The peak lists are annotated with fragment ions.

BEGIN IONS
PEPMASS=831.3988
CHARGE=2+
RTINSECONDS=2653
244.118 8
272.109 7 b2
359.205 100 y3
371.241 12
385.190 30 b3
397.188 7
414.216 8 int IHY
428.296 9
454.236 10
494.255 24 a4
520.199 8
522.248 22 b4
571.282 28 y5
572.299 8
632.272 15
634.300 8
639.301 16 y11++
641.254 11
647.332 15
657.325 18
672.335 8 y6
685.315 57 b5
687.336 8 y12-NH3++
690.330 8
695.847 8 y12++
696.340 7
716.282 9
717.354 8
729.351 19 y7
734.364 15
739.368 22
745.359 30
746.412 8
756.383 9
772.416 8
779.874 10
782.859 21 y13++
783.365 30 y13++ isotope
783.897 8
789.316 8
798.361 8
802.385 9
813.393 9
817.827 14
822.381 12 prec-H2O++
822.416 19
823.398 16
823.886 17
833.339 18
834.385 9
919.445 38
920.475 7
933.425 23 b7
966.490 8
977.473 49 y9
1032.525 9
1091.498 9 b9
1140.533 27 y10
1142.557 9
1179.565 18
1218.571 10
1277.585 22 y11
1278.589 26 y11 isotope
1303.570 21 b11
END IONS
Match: PC[Propionamide]IHYFTGTPDPSR 99%
Mods: propionamide on C2 | Elemental formula: C74H108N20O22S | Calculated mass: 1660.7668 Da | Cleavages seen: 9 of 13 | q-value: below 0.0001 | Protein: Secernin-1 (SCRN1, Q12765) | Protein positions: 289-302

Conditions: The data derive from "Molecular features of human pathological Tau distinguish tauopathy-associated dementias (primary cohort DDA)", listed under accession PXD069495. The sample was obtained from Homo sapiens. Conditions of this sample: material: cerebral cortex; clinical group: Alzheimer disease; extract: sarkosyl-insoluble fraction. Protein cleavage by trypsin. These spectra were measured on timsTOF Pro.